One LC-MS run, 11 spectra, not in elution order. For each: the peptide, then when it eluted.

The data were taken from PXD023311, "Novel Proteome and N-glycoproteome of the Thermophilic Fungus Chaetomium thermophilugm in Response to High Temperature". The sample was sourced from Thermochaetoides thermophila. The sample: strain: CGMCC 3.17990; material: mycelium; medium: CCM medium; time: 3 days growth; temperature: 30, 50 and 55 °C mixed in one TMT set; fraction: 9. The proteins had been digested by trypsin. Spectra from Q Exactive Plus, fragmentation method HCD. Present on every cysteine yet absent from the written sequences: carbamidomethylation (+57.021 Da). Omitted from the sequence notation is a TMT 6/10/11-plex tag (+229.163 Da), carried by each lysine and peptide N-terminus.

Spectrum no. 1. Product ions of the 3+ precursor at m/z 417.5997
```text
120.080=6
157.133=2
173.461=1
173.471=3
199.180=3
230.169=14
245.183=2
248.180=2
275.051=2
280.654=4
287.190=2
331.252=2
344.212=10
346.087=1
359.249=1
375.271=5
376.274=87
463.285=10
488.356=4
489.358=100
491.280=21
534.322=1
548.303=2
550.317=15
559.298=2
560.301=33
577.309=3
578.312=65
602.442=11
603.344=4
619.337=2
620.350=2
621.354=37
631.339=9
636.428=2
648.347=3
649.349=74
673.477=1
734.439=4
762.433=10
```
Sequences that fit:
  GGFSAILK 0.99
Fragment ions: imm(F) 120.080, whole tag 230.169, y2 2+ 245.183, b1 287.190, b2 344.212, y1-NH3 359.249, y1 376.274, a3 463.285, y2 489.358, b3 491.280, a4 550.317, b4-H2O 560.301, b4 578.312, y3 602.442, a5 621.354, b5-H2O 631.339, b5 649.349, y4 673.477, a6 734.439, b6 762.433
Elution time: 25.5 minutes

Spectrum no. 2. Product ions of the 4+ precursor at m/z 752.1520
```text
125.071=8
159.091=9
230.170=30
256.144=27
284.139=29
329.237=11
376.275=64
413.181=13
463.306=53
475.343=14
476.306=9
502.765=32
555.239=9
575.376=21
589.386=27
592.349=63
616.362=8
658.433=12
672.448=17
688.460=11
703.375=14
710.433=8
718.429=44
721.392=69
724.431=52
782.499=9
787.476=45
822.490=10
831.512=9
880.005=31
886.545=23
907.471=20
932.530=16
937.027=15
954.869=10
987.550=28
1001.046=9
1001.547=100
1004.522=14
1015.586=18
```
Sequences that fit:
  VFVIEDGTKPVDGGEPWEESK 0.99
Fragment ions: imm(W) 159.091, whole tag 230.170, PW-CO internal 256.144, PW internal 284.139, b1 329.237, y1 376.275, EPW internal 413.181, y2 463.306, b2 476.306, y6 2+ 502.765, PVDGGE internal 555.239, b3 575.376, y3 592.349, b4 688.460, y4-H2O 703.375, y4 721.392, b9 2+ 724.431, b11 2+ 822.490, b12 2+ 880.005, y5 907.471, b6 932.530, b14 2+ 937.027, b15 2+ 1001.547, y6 1004.522
Elution time: 27.5 minutes

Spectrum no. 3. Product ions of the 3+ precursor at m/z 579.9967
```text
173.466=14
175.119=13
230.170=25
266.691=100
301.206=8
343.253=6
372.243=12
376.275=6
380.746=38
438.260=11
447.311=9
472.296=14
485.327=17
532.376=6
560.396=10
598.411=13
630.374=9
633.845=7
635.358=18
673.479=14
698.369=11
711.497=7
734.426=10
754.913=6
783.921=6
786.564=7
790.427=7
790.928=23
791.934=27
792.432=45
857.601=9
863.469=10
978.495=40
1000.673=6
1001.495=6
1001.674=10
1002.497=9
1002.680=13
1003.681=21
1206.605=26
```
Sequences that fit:
  IEYVEDIDKR 0.99
Fragment ions: y1 175.119, whole tag 230.170, y2 2+ 266.691, b1 343.253, y4 2+ 380.746, y5 2+ 438.260, b2 472.296, y2 532.376, y3-NH3 630.374, y8 2+ 633.845, b3 635.358, y9 2+ 698.369, b4 734.426, b5 863.469, b6 978.495, b8 1206.605
Likely interfering peptide: AAIIIAK (2+, m/z 579.40): b2 372.243, y1 376.275, y2 447.311, b3 485.327, y3 560.396, b4 598.411, y4 673.479, b5 711.497, y5 786.564, y6 857.601
Elution time: 21.4 minutes

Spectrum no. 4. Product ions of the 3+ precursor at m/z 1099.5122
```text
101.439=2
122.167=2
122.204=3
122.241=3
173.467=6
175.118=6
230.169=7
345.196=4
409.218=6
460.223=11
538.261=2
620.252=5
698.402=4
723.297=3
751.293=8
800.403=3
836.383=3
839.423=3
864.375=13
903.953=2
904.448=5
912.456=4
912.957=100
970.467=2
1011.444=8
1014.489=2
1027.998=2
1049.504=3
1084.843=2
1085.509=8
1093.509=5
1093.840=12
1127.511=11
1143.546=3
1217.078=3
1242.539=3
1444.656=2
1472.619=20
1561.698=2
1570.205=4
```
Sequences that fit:
  DDCMLFSTASDPQKDCQSTIEAYR 0.99
Fragment ions: y1 175.118, whole tag 230.169, b1 345.196, y3 409.218, b2 460.223, y4 538.261, b3 620.252, DPQK internal 698.402, a4 723.297, b4 751.293, y11 2+ 800.403, a5 836.383, y7 839.423, b5 864.375, y13-H2O 2+ 903.953, y13-NH3 2+ 904.448, y13 2+ 912.957, y14 2+ 970.467, b6 1011.444, b14 2+ 1027.998, y16 2+ 1049.504, b15 2+ 1085.509, precursor-H2O 3+ 1093.509, precursor-NH3 3+ 1093.840, y9 1127.511, y18 2+ 1143.546, y19 2+ 1217.078, y10 1242.539, b21 2+ 1444.656, b11 1472.619, b23 2+ 1561.698
Elution time: 24.1 minutes

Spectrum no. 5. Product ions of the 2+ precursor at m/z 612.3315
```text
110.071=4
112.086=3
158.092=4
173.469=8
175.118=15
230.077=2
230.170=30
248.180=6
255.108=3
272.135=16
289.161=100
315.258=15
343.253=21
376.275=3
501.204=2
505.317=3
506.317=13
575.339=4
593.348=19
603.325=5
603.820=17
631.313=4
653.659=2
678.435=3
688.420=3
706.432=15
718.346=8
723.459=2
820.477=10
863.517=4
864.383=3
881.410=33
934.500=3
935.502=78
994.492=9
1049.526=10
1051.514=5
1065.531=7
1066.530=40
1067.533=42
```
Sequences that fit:
  IYSLNDNR 0.99
Fragment ions: imm(R-NH3) 112.086, y1-NH3 158.092, y1 175.118, ND internal 230.077, whole tag 230.170, y2-NH3 272.135, y2 289.161, a1 315.258, b1 343.253, y4-NH3 501.204, b2 506.317, b3-H2O 575.339, b3 593.348, precursor-H2O 2+ 603.325, precursor-NH3 2+ 603.820, y5 631.313, a4 678.435, b4-H2O 688.420, b4 706.432, y6 718.346, b5 820.477, y7-NH3 864.383, y7 881.410, b6 935.502
Elution time: 17.2 minutes

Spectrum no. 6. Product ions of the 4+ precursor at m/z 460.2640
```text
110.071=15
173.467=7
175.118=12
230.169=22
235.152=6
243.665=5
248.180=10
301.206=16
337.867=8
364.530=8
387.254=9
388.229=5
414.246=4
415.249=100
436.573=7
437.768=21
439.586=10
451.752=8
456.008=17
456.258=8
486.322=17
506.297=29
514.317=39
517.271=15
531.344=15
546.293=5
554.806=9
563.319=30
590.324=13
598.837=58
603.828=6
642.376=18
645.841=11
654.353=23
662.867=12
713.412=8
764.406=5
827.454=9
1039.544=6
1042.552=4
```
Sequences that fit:
  ANVQANHKENVR 0.99
Fragment ions: imm(H) 110.071, y1 175.118, whole tag 230.169, b1 301.206, y6 3+ 337.867, a2 387.254, y3 388.229, b2 415.249, y5 2+ 437.768, precursor-NH3 4+ 456.008, precursor-NH3 4+ 13C 456.258, a3 486.322, y6 2+ 506.297, b3 514.317, y4 517.271, y7-NH3 2+ 554.806, y7 2+ 563.319, y8-NH3 2+ 590.324, y8 2+ 598.837, b4 642.376, y9-NH3 2+ 654.353, y9 2+ 662.867, b5 713.412, b6 827.454
Elution time: 6.5 minutes

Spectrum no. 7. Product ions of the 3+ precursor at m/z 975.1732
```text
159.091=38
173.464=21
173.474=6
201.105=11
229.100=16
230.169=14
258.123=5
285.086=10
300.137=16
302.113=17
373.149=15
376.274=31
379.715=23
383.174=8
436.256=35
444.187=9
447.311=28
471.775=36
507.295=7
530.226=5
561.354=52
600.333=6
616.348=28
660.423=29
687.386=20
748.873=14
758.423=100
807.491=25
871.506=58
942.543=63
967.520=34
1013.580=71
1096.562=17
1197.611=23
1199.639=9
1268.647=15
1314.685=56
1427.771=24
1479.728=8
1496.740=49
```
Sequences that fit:
  TLGDAALAAWDIPMATECFVNAK 0.99
Fragment ions: imm(W) 159.091, PM-CO internal 201.105, PM internal 229.100, whole tag 230.169, AW internal 258.123, PMA internal 300.137, WD internal 302.113, AWD internal 373.149, y1 376.274, AAWD internal 444.187, y2 447.311, PMATE internal 530.226, y3 561.354, b4 616.348, y4 660.423, b5 687.386, y11 2+ 748.873, b6 758.423, y5 807.491, b7 871.506, b8 942.543, y6 967.520, b9 1013.580, y7 1096.562, y8 1197.611, y9 1268.647, b11 1314.685, b12 1427.771, y11 1496.740
Elution time: 35.8 minutes

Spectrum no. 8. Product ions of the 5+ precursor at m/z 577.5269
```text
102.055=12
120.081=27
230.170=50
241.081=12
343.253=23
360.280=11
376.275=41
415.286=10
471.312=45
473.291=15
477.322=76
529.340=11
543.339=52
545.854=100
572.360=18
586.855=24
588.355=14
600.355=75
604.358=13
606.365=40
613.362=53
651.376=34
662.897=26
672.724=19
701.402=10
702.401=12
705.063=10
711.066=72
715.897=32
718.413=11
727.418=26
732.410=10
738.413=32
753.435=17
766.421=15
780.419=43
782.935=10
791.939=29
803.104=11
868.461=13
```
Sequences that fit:
  LQEAGKSEEEVKDFETK 0.99
Fragment ions: imm(E) 102.055, imm(F) 120.081, whole tag 230.170, b1 343.253, y1 376.275, GK internal 415.286, b2 471.312, KD internal 473.291, y2 477.322, b6 2+ 543.339, a3 572.360, b7 2+ 586.855, y3-H2O 588.355, b3 600.355, y6-H2O 2+ 604.358, y3 606.365, y6 2+ 613.362, b8 2+ 651.376, y7 2+ 662.897, b12 3+ 672.724, EVKD internal 701.402, b13 3+ 711.066, b9 2+ 715.897, y8-H2O 2+ 718.413, y8 2+ 727.418, y13 3+ 738.413, y4 753.435, b10 2+ 780.419, y9-H2O 2+ 782.935, y9 2+ 791.939, b15 3+ 803.104, y5 868.461
Elution time: 20.4 minutes

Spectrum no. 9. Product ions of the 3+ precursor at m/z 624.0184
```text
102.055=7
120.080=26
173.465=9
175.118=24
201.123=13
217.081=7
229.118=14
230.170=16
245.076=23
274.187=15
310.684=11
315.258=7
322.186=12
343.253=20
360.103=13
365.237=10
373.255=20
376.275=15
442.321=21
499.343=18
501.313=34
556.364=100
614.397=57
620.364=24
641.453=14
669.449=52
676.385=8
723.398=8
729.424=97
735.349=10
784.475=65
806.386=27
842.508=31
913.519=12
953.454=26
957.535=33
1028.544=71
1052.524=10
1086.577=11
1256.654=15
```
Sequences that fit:
  IVGGLDEDLDLQVVR 0.99
Fragment ions: imm(E) 102.055, y1 175.118, LD-CO internal 201.123, DE-CO internal 217.081, LD internal 229.118, whole tag 230.170, DE internal 245.076, y2 274.187, a1 315.258, b1 343.253, DED internal 360.103, y3 373.255, b2 442.321, b3 499.343, y4 501.313, b4 556.364, y5 614.397, a5 641.453, b5 669.449, y6 729.424, b6 784.475, y7 842.508, b7 913.519, y8 957.535, b8 1028.544, y9 1086.577, b10 1256.654
Elution time: 30.6 minutes

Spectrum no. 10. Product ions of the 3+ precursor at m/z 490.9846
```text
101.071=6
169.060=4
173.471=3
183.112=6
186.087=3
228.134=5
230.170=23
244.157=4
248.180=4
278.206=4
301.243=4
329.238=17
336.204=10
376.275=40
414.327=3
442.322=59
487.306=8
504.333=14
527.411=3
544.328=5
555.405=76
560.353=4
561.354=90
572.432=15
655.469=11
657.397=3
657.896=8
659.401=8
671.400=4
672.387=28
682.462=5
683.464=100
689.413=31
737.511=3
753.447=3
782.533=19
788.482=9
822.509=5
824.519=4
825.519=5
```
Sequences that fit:
  VILQVQGQK 0.99
Fragment ions: imm(Q) 101.071, QG internal 186.087, QV internal 228.134, whole tag 230.170, y2-NH3 2+ 244.157, a1 301.243, b1 329.238, y1 376.275, a2 414.327, b2 442.322, y2-NH3 487.306, y2 504.333, a3 527.411, y3-NH3 544.328, b3 555.405, y3 561.354, a4 655.469, y4-H2O 671.400, y4-NH3 672.387, b4 683.464, y4 689.413, b5 782.533, y5 788.482
Elution time: 20.5 minutes

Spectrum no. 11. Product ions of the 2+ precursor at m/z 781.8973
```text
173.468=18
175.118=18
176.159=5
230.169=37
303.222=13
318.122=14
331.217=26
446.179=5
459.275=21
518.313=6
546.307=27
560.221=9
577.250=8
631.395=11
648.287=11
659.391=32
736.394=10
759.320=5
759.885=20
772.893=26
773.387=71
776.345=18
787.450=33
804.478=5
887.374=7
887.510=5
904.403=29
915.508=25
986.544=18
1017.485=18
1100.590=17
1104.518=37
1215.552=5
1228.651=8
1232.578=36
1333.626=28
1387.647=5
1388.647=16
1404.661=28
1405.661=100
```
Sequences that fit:
  TQSIQQANQCR 0.99
Fragment ions: y1 175.118, whole tag 230.169, a1 303.222, y2-NH3 318.122, b1 331.217, y3-NH3 446.179, b2 459.275, a3 518.313, b3 546.307, y4-NH3 560.221, y4 577.250, a4 631.395, y5 648.287, b4 659.391, y6-NH3 759.320, precursor-H2O 2+ 772.893, precursor-NH3 2+ 773.387, y6 776.345, b5 787.450, y7-NH3 887.374, a6 887.510, y7 904.403, b6 915.508, b7 986.544, y8 1017.485, b8 1100.590, y9 1104.518, y10-NH3 1215.552, b9 1228.651, y10 1232.578
Elution time: 8.5 minutes